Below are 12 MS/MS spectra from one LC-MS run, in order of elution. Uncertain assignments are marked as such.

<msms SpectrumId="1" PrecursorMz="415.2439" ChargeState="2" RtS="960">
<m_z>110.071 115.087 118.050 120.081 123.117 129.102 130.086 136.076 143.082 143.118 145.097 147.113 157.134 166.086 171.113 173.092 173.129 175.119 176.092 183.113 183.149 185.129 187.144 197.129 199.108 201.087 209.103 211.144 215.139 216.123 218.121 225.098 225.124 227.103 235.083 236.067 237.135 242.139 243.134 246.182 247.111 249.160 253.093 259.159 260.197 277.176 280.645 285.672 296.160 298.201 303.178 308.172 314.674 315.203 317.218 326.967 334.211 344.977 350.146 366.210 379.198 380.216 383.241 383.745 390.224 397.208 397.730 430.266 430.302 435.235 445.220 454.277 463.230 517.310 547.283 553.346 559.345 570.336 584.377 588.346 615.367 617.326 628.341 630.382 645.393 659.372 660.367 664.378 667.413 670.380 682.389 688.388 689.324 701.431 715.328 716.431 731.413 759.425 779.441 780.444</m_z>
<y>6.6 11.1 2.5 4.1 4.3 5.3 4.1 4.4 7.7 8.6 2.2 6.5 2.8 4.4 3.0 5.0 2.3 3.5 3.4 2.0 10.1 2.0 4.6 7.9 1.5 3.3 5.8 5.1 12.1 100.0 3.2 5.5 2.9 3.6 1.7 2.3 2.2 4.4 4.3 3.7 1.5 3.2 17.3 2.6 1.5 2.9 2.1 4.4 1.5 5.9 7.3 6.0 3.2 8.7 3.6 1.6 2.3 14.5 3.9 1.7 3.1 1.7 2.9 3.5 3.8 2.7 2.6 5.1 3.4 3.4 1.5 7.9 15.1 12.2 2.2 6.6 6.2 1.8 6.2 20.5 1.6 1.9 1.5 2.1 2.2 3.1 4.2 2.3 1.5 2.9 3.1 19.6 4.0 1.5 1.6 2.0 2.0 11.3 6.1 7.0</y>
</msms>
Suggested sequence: QAALEGIK
Match confidence: 90%
Elemental formula: C36H64N10O12; Protein's organism: Homo sapiens
Marked peaks:
129.102  y1-H2O
130.086  y1-NH3
147.113  y1
260.197  y2
317.218  y3
366.210  b4-H2O
559.345  y5
630.382  y6
Probable co-eluting peptide: DHPLPEVAHVK (3+, m/z 414.56): y2 246.182, b2 253.093, b3 350.146, y3 383.241, y4 454.277, b4 463.230, y5 553.346, y6 682.389, b6 689.324, y7 779.441

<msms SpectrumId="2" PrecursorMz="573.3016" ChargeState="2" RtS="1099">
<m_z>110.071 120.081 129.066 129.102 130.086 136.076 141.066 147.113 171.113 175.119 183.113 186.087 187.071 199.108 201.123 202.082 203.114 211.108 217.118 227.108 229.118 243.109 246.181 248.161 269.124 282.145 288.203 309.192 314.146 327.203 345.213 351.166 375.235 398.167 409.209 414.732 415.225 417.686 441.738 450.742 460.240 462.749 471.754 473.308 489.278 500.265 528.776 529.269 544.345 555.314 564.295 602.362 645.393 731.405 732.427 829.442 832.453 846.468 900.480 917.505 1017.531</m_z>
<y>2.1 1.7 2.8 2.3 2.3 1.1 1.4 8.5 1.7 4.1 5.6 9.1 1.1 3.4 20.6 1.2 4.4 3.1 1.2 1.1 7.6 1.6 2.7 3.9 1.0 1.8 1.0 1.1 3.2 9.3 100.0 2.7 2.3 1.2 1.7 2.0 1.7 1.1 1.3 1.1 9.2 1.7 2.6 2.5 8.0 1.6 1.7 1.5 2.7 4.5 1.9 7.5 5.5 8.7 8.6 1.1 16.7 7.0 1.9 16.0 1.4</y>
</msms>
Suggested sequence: AGGQTEINSLR
Match confidence: 99%
Elemental formula: C46H80N16O18; Protein's organism: Homo sapiens
Marked peaks:
129.066  b2
175.119  y1
186.087  b3
243.109  internal GGQ
288.203  y2
314.146  b4
375.235  y3
398.167  b5-NH3
471.754  y8-H2O^2
489.278  y4
500.265  y9-H2O^2
528.776  y10-H2O^2
529.269  y10-NH3^2
564.295  parent-H2O^2
602.362  y5
731.405  y6
832.453  y7
1017.531  y9
Probable co-eluting peptide: EVANSTANLVK (2+, m/z 573.31): y1 147.113, b2 229.118, y2 246.181, y4 473.308, y5 544.345, y6 645.393, y7 732.427, y8 846.468, y9 917.505

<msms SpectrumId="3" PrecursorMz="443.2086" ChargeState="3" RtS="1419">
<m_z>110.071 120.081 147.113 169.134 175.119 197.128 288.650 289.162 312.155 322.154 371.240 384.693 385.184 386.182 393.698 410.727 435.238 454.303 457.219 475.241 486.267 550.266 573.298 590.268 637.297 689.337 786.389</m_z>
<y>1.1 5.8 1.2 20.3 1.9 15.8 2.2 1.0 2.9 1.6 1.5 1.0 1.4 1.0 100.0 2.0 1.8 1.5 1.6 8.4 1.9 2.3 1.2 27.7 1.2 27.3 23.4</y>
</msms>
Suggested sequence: FTHAFSSDLM(+15.99)R
Match confidence: 90%
Elemental formula: C58H86N16O18S; Protein's organism: Homo sapiens
Marked peaks:
110.071  imm. H
120.081  imm. F
175.119  y1
322.154  y2
371.240  y3-CH4SO
386.182  b3
435.238  y3
457.219  b4
486.267  y4-CH4SO
550.266  y4
573.298  y5-CH4SO
637.297  y5

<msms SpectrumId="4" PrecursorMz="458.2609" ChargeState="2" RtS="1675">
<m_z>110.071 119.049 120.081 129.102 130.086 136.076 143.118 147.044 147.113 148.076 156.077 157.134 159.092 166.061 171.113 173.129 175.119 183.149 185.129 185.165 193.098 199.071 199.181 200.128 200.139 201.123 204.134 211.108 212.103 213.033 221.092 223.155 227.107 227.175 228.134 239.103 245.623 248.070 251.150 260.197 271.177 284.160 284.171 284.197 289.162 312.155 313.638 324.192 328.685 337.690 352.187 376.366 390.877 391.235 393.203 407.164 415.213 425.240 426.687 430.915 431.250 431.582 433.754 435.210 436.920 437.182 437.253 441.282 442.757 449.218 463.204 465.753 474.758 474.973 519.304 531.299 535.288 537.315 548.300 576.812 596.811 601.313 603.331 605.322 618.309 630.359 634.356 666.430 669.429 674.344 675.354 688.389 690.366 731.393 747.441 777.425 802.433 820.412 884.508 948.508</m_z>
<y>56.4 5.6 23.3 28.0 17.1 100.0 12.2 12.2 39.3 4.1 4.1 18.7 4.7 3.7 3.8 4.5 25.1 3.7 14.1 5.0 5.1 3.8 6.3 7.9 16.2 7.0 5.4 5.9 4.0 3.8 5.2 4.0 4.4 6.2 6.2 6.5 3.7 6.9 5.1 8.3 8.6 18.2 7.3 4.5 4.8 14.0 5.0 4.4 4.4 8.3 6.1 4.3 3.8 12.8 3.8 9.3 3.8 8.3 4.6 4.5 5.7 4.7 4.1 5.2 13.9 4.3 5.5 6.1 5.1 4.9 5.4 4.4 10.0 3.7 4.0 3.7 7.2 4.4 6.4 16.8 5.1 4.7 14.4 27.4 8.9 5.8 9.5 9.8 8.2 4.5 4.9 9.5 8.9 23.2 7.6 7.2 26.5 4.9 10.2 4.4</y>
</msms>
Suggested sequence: KPSLDDLK
Match confidence: 70%
Other possibilities: IAIDNLEK (prob. 10%)
More than one peptide fits the precursor and some of the fragments.
Marked peaks under the best match:
129.102  y1-H2O
130.086  y1-NH3
147.113  y1
260.197  y2
603.331  y5
690.366  y6
Probable co-eluting peptide: YGGPNHIVGSPFK (3+, m/z 458.24): b2 221.092, y3 391.235, y5 535.288, y6 634.356, y7 747.441

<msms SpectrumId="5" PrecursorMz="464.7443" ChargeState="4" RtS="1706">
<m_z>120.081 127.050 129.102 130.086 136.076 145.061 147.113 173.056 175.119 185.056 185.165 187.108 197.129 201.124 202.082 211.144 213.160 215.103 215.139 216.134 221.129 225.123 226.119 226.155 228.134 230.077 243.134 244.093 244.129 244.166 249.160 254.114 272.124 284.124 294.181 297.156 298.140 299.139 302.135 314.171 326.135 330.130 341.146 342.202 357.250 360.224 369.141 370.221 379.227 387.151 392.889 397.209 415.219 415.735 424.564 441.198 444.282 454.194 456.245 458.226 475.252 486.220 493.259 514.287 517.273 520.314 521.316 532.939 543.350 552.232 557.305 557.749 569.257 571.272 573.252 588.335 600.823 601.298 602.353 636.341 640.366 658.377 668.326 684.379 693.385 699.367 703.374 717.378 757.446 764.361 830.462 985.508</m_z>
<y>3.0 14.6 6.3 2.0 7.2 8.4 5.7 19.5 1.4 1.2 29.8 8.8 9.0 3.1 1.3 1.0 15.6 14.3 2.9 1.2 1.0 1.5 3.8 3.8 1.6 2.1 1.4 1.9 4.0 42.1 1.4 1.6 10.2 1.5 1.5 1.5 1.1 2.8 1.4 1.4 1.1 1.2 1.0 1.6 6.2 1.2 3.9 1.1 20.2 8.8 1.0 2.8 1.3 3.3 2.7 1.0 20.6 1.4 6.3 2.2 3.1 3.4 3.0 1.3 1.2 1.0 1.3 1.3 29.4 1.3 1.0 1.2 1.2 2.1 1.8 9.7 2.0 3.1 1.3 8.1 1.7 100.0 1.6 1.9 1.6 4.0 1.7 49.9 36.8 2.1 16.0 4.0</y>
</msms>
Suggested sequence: ELNDIASKPSQEHIFK
Match confidence: 90%
Elemental formula: C82H130N22O27; Protein's organism: Homo sapiens
Marked peaks:
120.081  imm. F
129.102  y1-H2O
130.086  y1-NH3
147.113  y1
215.139  a2
243.134  b2
294.181  y2
424.564  y11^3
454.194  b4-H2O
493.259  y8^2
557.305  y9^2
600.823  y10^2
636.341  y11^2
985.508  y8

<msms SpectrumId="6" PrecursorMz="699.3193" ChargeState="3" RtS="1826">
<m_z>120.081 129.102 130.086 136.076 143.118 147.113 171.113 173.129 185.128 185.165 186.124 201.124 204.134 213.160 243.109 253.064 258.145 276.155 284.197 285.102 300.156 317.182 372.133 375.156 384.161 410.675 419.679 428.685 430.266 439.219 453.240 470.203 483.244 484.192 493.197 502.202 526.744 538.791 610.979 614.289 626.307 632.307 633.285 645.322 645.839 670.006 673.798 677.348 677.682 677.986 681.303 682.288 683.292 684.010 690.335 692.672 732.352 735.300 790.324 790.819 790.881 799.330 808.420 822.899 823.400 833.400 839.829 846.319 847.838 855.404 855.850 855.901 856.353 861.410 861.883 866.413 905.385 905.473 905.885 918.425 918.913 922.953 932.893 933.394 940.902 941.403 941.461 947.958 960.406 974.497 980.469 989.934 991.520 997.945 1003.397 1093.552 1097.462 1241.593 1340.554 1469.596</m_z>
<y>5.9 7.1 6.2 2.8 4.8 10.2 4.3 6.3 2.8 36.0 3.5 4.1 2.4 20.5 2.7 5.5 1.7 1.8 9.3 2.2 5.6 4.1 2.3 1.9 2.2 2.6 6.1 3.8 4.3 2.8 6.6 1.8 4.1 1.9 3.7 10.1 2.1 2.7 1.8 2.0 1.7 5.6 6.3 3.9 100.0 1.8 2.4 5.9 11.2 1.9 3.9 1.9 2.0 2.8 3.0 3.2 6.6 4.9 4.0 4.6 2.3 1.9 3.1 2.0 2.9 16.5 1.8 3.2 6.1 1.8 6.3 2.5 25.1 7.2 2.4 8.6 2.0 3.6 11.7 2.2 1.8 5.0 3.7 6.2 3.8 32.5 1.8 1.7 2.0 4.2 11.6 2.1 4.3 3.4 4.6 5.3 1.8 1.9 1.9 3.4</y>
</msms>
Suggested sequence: M(+15.99)HSPQTSAM(+15.99)LFTVDNEAGK
Match confidence: 99%
Elemental formula: C87H138N24O32S2; Protein's organism: Homo sapiens
Marked peaks:
120.081  imm. F
129.102  y1-H2O
130.086  y1-NH3
147.113  y1
186.124  y2-H2O
204.134  y2
258.145  y3-NH3
285.102  b2
372.133  b3
384.161  b7-H2O^2
419.679  b8-H2O^2
428.685  b8^2
493.197  b9-H2O^2
502.202  b9^2
633.285  y6
673.798  b12-H2O^2
677.986  parent-CH4SO^3
732.352  y7
833.400  y8
980.469  y9
1003.397  b9
1093.552  y10

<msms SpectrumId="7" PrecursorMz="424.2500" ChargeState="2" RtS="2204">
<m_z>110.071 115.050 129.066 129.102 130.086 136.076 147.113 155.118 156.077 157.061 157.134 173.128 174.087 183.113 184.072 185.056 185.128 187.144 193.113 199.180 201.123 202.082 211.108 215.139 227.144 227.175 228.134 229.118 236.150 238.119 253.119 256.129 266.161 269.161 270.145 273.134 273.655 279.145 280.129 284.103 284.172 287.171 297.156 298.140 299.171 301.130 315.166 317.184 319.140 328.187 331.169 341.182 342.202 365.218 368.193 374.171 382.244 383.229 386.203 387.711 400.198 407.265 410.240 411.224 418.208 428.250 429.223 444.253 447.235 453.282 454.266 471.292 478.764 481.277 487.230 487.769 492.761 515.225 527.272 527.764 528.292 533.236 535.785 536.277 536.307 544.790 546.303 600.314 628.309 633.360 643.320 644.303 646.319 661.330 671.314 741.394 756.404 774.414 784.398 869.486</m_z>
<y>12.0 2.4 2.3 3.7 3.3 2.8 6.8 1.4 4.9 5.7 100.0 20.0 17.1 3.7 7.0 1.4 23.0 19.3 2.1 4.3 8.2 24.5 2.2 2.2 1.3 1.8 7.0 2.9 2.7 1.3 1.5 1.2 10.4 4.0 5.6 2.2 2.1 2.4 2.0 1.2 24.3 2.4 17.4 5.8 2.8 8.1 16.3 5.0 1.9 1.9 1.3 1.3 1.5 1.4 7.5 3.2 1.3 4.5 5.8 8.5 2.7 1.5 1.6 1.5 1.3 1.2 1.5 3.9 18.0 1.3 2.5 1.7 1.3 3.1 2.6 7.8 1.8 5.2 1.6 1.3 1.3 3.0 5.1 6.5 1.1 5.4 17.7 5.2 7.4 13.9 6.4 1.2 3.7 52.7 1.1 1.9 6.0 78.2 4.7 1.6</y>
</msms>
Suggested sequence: TLPEFIK
Match confidence: 85%
Elemental formula: C41H66N8O11; Protein's organism: Homo sapiens
Marked peaks:
129.102  y1-H2O
130.086  y1-NH3
147.113  y1
187.144  a2
215.139  b2
317.184  y5^2
407.265  y3
536.307  y4
633.360  y5
Probable co-eluting peptide: ALNSIIDVYHK (3+, m/z 424.90): b2 185.128, y2 284.172, b3 299.171, b4 386.203, y3 447.235, y4 546.303, y5 661.330, y6 774.414

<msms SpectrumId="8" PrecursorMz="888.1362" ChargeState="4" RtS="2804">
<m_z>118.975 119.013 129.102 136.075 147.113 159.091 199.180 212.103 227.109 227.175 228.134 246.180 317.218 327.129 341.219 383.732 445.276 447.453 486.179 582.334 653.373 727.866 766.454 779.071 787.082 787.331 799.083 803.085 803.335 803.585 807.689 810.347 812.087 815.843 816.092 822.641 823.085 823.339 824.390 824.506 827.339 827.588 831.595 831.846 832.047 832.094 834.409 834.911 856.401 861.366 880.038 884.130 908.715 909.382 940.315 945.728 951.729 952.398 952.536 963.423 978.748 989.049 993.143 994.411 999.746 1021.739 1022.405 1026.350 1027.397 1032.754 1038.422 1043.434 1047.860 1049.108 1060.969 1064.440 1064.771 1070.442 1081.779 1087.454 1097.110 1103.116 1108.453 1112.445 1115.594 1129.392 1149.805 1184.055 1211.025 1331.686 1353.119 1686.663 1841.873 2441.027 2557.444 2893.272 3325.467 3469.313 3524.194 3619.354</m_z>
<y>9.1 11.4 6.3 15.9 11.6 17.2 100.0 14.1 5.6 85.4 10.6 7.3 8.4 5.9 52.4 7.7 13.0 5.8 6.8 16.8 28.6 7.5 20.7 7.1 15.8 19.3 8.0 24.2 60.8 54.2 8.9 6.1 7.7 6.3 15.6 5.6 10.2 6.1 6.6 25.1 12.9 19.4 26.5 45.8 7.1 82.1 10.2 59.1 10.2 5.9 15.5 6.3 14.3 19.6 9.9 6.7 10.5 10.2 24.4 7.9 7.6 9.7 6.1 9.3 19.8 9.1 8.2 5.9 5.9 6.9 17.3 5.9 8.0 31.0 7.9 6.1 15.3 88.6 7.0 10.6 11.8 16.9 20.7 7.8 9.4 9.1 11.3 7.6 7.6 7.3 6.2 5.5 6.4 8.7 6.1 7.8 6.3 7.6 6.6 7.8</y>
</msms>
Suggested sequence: LINPDGSESGC(+57.02)GGWGHM(+15.99)M(+15.99)GDEGSAYWIAHQAVK
Match confidence: 90%
Elemental formula: C151H221N43O51S3; Protein's organism: Homo sapiens
Marked peaks:
129.102  y1-H2O
136.075  imm. Y
147.113  y1
159.091  imm. W
199.180  a2
227.175  b2
246.180  y2
317.218  y3
327.129  internal NPD
341.219  b3
383.732  y7^2
445.276  y4
486.179  internal PDGSE
582.334  y5
653.373  y6
766.454  y7
803.085  y30^4
803.335  y30^4 13C
803.585  y30^4 13C2
831.595  y31^4
831.846  y31^4 13C
832.094  y31^4 13C2
908.715  y25^3
951.729  y26^3
952.536  y8
963.423  y17^2
999.746  y28^3
1070.442  y30^3
1108.453  y31^3
1115.594  y9

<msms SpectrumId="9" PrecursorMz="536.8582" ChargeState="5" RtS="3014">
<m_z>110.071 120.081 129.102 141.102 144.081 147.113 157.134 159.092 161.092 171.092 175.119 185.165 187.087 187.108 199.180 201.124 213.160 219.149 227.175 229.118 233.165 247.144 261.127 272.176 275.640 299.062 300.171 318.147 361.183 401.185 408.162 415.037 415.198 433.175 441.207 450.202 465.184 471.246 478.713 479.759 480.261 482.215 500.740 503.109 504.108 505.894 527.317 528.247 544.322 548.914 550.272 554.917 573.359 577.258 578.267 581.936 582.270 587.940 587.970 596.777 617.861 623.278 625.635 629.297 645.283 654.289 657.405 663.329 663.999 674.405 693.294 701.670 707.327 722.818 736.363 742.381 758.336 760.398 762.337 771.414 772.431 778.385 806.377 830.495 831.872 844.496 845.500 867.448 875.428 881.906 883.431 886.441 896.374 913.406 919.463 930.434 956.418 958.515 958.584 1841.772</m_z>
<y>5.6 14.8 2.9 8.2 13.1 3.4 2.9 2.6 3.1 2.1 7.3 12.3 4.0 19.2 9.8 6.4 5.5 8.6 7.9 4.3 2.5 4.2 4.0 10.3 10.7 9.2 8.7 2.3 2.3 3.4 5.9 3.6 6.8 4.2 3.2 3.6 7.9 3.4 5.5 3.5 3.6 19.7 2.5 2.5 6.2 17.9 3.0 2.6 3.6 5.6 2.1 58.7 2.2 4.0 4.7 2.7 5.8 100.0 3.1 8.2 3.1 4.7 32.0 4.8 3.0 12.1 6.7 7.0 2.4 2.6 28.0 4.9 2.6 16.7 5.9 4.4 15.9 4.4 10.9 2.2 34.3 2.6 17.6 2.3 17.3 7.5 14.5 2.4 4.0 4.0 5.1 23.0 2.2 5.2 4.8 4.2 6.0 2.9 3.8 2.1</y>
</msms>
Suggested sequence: M(+15.99)LM(+15.99)GLDLLVFAHDHVGHGQSEGER
Match confidence: 99%
Elemental formula: C114H178N34O37S2; Protein's organism: Homo sapiens
Marked peaks:
110.071  imm. H
120.081  imm. F
175.119  y1
185.165  internal LV-CO
199.180  internal LL-CO
201.124  internal LD-CO
213.160  internal LV
219.149  internal VF-CO
227.175  internal LL
229.118  internal LD
247.144  internal VF
261.127  b2
318.147  internal LM(+15.99)G
361.183  y3
401.185  b4-CH4SO
408.162  b3
433.175  internal M(+15.99)GLD
450.202  y8^2
465.184  b4
478.713  y9^2
482.215  y13^3
505.894  y14^3
528.247  y10^2
550.272  a5
554.917  y15^3
577.258  y5
578.267  b5
587.940  y16^3
596.777  y11^2
625.635  y17^3
629.297  b6-CH4SO
645.283  y12-H2O^2
654.289  y12^2
663.329  y18^3
693.294  b6
701.670  y19^3
722.818  y13^2
742.381  b7-CH4SO
758.336  y14^2
762.337  y7
778.385  a7
806.377  b7
831.872  y15^2
919.463  b8
956.418  y9
Probable co-eluting peptide: LWDLQQLR (2+, m/z 536.30): b2 300.171, b3 415.198, y4 544.322, y5 657.405, y6 772.431, y7 958.515

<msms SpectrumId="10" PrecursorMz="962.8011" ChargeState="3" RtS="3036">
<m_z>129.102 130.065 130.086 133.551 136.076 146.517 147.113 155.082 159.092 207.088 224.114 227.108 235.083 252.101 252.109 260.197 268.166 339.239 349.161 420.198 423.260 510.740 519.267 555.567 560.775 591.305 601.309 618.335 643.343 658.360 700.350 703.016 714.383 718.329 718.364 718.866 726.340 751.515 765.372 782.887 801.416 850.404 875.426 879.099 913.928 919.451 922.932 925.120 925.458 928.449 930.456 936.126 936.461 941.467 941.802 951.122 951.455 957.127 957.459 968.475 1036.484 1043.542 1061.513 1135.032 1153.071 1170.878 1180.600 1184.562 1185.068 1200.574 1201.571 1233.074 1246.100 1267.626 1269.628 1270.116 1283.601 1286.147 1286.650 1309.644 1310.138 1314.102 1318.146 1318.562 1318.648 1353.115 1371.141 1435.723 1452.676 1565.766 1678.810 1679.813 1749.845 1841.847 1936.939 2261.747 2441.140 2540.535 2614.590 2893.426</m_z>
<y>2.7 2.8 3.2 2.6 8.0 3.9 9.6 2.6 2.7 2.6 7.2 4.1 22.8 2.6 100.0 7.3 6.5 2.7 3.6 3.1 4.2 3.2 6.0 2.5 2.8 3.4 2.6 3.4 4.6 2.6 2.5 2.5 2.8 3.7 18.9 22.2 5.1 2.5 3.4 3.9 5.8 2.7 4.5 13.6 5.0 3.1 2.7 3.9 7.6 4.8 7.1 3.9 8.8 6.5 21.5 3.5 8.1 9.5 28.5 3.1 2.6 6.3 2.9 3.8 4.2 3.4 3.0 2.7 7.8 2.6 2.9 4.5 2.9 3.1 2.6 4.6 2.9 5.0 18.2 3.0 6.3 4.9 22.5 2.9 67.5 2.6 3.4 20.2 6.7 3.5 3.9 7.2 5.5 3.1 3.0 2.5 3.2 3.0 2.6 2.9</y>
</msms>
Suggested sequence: NHPAVVM(+15.99)WSVANEPASHLESAGYYLK
Match confidence: 99%
Elemental formula: C130H192N34O39S; Protein's organism: Homo sapiens
Marked peaks:
129.102  y1-H2O
130.086  y1-NH3
136.076  imm. Y
147.113  y1
159.092  imm. W
224.114  a2
235.083  b2-NH3
252.109  b2
260.197  y2
268.166  internal PAV
349.161  b3
420.198  b4
423.260  y3
510.740  b9-H2O^2
519.267  b5
601.309  b6-NH3
618.335  b6
643.343  y5
700.350  internal PAVVM(+15.99)W
714.383  y6
718.364  y13^2
718.866  y13^2 13C
726.340  b13^2
765.372  b7
782.887  y14^2
801.416  y7
875.426  y16^2
879.099  y24^3
930.456  y8
941.467  parent-CH4SO^3
951.455  b8
957.127  parent-NH3^3
957.459  parent-NH3^3 13C
968.475  y18^2
1043.542  y9
1061.513  y19^2
1135.032  y20^2
1180.600  y10
1184.562  y21^2
1267.626  y11
1269.628  y23^2
1286.147  y24-CH4SO^2
1309.644  y24-NH3^2
1310.138  y24-NH3^2 13C
1314.102  b24^2
1318.146  y24^2
1318.648  y24^2 13C
1435.723  y13
1678.810  y15
1679.813  y15 13C
1749.845  y16

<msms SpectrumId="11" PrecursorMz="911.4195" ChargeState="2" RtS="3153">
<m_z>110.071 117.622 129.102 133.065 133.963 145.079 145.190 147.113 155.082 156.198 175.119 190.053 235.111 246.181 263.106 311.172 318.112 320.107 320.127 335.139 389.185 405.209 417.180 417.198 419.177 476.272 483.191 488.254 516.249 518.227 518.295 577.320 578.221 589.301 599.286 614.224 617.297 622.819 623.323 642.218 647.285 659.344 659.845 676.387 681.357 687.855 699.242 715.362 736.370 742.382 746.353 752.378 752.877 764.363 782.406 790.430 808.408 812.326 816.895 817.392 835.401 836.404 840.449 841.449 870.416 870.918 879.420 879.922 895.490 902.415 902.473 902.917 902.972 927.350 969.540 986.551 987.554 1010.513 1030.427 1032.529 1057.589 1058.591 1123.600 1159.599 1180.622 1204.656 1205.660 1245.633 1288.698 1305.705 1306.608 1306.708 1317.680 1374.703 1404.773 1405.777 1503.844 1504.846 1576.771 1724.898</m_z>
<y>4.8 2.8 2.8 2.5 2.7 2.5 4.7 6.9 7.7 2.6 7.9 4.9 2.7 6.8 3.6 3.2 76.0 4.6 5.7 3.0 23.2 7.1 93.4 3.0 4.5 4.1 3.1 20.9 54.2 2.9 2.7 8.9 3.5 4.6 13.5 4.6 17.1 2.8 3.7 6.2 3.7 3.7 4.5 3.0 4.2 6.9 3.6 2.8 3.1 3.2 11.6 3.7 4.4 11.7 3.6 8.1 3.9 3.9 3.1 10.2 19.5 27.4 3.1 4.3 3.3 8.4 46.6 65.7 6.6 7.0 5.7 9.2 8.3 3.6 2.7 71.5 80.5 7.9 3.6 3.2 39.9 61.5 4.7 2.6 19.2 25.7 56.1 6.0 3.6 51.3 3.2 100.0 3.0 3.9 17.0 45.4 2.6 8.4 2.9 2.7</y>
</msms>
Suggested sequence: (+42.01)-M(+15.99)EEGHGLDLTYITER
Match confidence: 90%
Elemental formula: C77H120N20O29S; Protein's organism: Homo sapiens
Marked peaks:
110.071  imm. H
175.119  y1
190.053  b1
405.209  y3
518.295  y4
578.221  b5-CH4SO
614.224  a5
642.218  b5
659.344  y11^2
659.845  y11^2 13C
681.357  y5
687.855  y12^2
699.242  b6
752.378  y13^2
752.877  y13^2 13C
782.406  y6
812.326  b7
816.895  y14^2
879.420  parent-CH4SO^2
879.922  parent-CH4SO^2 13C
895.490  y7
902.415  parent-H2O^2
902.917  parent-H2O^2 13C
927.350  b8
1010.513  y8
1123.600  y9
1180.622  y10
1317.680  y11
1374.703  y12

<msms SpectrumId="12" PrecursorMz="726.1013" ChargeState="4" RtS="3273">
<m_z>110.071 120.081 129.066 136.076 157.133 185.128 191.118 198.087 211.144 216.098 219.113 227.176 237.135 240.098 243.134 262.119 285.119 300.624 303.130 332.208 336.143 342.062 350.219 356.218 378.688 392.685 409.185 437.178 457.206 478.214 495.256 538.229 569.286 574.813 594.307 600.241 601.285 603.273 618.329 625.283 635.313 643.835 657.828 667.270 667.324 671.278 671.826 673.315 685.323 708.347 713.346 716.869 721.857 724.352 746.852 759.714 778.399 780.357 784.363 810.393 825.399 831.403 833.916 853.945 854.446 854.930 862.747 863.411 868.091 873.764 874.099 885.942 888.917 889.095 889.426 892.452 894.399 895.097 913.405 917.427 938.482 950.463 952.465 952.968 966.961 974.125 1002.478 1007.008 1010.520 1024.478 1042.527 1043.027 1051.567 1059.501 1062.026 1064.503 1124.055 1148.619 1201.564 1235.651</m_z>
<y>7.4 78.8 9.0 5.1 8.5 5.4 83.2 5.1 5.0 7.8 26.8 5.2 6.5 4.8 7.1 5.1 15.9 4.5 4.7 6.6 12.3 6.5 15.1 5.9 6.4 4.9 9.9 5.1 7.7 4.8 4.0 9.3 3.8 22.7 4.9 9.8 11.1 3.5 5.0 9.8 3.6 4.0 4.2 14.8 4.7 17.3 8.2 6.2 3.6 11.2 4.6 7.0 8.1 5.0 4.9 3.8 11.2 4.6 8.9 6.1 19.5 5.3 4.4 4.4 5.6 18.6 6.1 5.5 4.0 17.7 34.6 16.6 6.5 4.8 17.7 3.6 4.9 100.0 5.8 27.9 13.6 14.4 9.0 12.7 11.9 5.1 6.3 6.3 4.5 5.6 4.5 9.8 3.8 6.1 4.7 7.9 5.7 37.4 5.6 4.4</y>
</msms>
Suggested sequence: AFPSDHYAIESQLQLHGLNIEESM(+15.99)R
Match confidence: 99%
Elemental formula: C126H193N35O42S; Protein's organism: Homo sapiens
Marked peaks:
110.071  imm. H
120.081  imm. F
136.076  imm. Y
157.133  internal AI-CO
185.128  internal AI
191.118  a2
219.113  b2
243.134  internal IE
409.185  y3
437.178  internal PSDH
538.229  y4
569.286  y10-CH4SO^2
600.241  internal PSDHY
601.285  y10^2
603.273  y5-CH4SO
657.828  y11^2
667.270  y5
671.278  internal PSDHYA
708.347  y24^4
713.346  y12-NH3^2
721.857  y12^2
778.399  y13^2
780.357  y6
833.916  y14-NH3^2
853.945  y15-CH4SO^2
854.446  y15-CH4SO^2 13C
862.747  y22^3
885.942  y15^2
894.399  y7
895.097  y23^3
950.463  y16^2
1007.008  y17^2
1010.520  y18-CH4SO^2
1042.527  y18^2
1043.027  y18^2 13C
1064.503  y9
1124.055  y19^2
1201.564  y10
Probable co-eluting peptide: GASSPLITVFTDDK (2+, m/z 725.87): b2 129.066, b3 216.098, b4 303.130, y4 478.214, y5 625.283, y6 724.352, y7 825.399, y8 938.482, y9 1051.567, y10 1148.619, y11 1235.651

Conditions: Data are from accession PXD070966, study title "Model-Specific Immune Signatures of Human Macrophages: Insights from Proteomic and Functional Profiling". The sample was obtained from Homo sapiens. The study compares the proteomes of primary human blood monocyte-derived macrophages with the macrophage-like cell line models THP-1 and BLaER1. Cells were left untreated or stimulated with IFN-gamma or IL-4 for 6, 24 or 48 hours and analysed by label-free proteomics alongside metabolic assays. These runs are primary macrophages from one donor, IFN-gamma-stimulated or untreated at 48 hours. Sample conditions: material: PBMC-derived macrophages; treatment: untreated; time: 48 h; medium: RPMI-1640 with 5% human serum and M-CSF. Protease: trypsin. Instrument: Orbitrap Exploris 480, HCD.